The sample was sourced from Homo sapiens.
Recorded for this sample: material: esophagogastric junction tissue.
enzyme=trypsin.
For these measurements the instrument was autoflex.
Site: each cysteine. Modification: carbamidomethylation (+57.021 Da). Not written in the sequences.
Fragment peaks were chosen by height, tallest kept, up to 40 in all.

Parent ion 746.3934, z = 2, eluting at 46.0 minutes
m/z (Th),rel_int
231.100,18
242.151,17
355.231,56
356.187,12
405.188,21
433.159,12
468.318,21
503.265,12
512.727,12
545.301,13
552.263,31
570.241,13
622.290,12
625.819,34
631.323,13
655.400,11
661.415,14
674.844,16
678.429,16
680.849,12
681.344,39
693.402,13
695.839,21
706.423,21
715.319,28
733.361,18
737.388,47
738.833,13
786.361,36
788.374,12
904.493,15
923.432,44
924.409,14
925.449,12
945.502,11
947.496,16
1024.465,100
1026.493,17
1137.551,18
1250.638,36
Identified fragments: y8 (1024.47); b3 (355.23); prec-H2O(2+) (737.39); y7 (923.43); y11-NH3(2+) (681.34); y6 (786.36); y10 (1250.64); y10(2+) (625.82); y4 (552.26); y5 (715.32); b6 (706.42); b4 (468.32); y3 (405.19); y9 (1137.55); b2 (242.15); a6 (678.43); y11-H2O(2+) (680.85); y8(2+) (512.73)
Peptide call: LQLITHAYFEEK
P(correct): 99%
Monoisotopic mass: 1490.7769 Da; Precursor mass error: -3.1 ppm; Intensity explained: 66%; Bonds covered: 8 of 11; From protein: Late secretory pathway protein AVL9 homolog (AVL9, Q8NBF6); Order not fixed by the main ion series: L1-Q2, E10-K12